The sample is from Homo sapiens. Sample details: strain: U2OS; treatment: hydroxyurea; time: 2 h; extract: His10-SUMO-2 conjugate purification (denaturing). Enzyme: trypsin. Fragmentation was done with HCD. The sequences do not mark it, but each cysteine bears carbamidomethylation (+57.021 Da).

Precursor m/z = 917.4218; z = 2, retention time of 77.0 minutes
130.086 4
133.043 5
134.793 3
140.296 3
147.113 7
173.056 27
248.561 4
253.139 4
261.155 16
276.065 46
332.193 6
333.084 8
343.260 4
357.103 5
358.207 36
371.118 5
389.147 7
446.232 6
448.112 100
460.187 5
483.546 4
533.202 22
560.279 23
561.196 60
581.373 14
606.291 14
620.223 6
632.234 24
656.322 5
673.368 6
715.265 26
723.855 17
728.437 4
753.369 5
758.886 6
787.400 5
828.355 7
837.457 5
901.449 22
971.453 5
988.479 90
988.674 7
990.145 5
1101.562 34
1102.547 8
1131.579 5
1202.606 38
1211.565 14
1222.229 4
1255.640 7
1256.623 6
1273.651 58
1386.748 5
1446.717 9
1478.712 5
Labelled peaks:
y1 +K 147.11
y2 +N 261.16
y3 +A 332.19
y4 +N 446.23
y5 +N 560.28
y6 +L 673.37
y7 +N 787.40
y8 +N 901.45
y9 +S 988.48
y10 +L 1101.56
y11 +T 1202.61
y12 +A 1273.65
b1 +[Carbamyl]-E 173.06
b2 +C 333.08
b3 +D 448.11
b4 +I 561.20
b5 +A 632.23
y1-17 130.09
y9-17 971.45
y12-18 1255.64
y12-17 1256.62
b6-18 715.27
b7-18 828.36
a4 533.20
internal CD 276.07
internal CDI 389.15
internal CDIA 460.19
immonium C(cam) 133.04
Candidates:
- [Carbamyl]-ECDIATLSNNLNNANK (confidence 0.99)
Calculated mass: 1832.8323 Da; Bonds covered: 15 of 15; Organism: Homo sapiens; Precursor neutral mass: 1832.829 Da; Residues the ladder does not order: none